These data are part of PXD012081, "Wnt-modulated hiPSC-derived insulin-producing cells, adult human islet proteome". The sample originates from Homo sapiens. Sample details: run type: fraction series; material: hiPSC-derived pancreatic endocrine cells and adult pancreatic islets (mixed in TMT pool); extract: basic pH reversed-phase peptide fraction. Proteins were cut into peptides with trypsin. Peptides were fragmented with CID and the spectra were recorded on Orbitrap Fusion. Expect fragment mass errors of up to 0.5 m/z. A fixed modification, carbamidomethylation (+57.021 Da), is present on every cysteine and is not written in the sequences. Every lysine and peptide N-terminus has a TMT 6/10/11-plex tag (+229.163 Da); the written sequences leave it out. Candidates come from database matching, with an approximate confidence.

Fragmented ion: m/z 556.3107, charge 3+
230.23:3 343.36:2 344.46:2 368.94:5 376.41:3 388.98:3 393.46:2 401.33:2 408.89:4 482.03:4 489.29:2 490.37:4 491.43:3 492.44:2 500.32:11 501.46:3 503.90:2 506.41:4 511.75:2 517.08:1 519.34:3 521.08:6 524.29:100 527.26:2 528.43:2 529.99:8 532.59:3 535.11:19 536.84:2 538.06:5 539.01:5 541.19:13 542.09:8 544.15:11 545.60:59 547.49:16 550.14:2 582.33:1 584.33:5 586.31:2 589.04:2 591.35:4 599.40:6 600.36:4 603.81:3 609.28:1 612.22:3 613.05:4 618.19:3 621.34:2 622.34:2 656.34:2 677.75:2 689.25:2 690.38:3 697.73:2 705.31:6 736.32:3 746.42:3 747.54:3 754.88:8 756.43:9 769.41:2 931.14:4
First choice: CEVSPEHVVLLR (confidence 99%)
Modified residues: only the fixed ones | Formula: C70[13C]4H124N19[15N]O21S | Theoretical neutral mass: 1665.9075 Da | Mass error: +1.7 ppm | Taxon: Homo sapiens
Peak annotations: b7^2 535.11, y4 500.32, y5 599.40, b4 705.31, y6^2 368.94, b8^2 584.33, b10^2 690.38, y4+i 501.46, b2 519.34, b3 618.19, y6 736.32